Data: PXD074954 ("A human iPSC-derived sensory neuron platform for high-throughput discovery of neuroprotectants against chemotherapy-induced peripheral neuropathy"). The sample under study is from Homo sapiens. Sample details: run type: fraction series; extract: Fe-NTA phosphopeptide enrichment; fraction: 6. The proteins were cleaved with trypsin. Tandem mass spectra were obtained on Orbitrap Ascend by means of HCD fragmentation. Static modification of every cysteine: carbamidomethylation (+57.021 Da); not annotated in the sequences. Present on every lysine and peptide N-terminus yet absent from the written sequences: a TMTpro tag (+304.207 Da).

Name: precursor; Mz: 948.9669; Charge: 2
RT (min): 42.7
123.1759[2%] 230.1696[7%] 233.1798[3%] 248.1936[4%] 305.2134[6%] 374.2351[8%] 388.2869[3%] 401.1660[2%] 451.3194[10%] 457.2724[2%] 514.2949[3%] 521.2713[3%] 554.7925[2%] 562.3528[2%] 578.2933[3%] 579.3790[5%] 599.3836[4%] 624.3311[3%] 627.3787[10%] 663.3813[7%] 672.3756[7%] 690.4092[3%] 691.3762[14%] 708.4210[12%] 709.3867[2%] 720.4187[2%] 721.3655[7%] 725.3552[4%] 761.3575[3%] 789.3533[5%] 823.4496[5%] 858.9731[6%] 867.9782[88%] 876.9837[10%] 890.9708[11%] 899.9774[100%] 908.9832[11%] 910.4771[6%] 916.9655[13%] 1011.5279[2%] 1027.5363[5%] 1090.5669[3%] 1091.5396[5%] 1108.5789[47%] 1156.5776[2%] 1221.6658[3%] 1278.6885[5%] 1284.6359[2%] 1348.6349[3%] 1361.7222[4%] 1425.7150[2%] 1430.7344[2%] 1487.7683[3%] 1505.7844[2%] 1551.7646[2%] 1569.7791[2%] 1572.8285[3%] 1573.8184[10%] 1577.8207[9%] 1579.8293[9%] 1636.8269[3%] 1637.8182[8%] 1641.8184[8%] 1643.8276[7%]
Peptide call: S(ph)M(ox)GLPTSDEQK [almost certain, 99%]
PTMs: phosphorylation on S1 and oxidation on M2
Calculated monoisotopic mass: 1895.9197 Da
Precursor mass error: -0.2 ppm
Cleavages seen: 10 of 10
From protein: Nuclear migration protein nudC (NUDC, Q9Y266)
Residues: 298-308
Precursor neutral mass: 1895.919 Da
Order not fixed by the main ion series: none
Assigned peaks: 305.21 tag ion; 401.17 internal PTSD; 451.32 y1; 521.27 b2-H3PO4; 554.79 y7²⁺; 562.35 y2-NH3; 578.29 b3-H3PO4; 579.38 y2; 690.41 y3-H2O; 691.38 b4-H3PO4; 708.42 y3; 725.36 b4-CH4SO; 761.36 a4; 789.35 b4; 823.45 y4; 899.98 p-H3PO4²⁺; 910.48 y5; 916.97 p-CH4SO²⁺; 1011.53 y6; 1090.57 y7-H2O; 1091.54 b8-H3PO4; 1108.58 y7; 1221.67 y8; 1278.69 y9; 1348.63 b10-H3PO4; 1361.72 y10-CH4SO; 1425.72 y10